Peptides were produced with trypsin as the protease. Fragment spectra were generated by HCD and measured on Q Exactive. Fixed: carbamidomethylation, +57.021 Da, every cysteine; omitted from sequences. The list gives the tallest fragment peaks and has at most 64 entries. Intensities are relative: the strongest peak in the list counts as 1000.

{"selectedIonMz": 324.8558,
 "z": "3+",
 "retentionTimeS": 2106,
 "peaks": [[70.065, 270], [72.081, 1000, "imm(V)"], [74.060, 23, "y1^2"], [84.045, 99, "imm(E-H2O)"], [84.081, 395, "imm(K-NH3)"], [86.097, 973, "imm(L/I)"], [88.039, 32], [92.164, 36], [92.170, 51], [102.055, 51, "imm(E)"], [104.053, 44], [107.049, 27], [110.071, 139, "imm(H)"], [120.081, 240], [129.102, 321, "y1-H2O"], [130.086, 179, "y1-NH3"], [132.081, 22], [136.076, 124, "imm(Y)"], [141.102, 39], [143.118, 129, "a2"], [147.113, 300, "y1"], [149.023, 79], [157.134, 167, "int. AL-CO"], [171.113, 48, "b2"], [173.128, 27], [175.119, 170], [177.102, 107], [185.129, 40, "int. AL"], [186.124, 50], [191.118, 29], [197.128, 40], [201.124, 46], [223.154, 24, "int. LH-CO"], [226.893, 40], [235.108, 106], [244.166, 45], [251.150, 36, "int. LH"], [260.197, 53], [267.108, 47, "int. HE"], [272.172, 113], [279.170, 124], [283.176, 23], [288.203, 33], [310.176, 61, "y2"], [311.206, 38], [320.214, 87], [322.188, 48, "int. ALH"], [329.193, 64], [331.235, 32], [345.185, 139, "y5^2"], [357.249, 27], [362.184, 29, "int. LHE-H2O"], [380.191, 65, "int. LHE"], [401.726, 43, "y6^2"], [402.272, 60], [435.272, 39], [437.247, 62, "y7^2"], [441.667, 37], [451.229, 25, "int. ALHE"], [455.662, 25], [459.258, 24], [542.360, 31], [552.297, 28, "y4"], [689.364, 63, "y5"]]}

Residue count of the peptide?
8 amino acid residues.

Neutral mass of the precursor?
M = (m/z − 1.00728) × 3 = 971.546 Da.

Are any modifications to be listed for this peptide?
None.

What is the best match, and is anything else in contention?
VALHELYK
Probability: 99%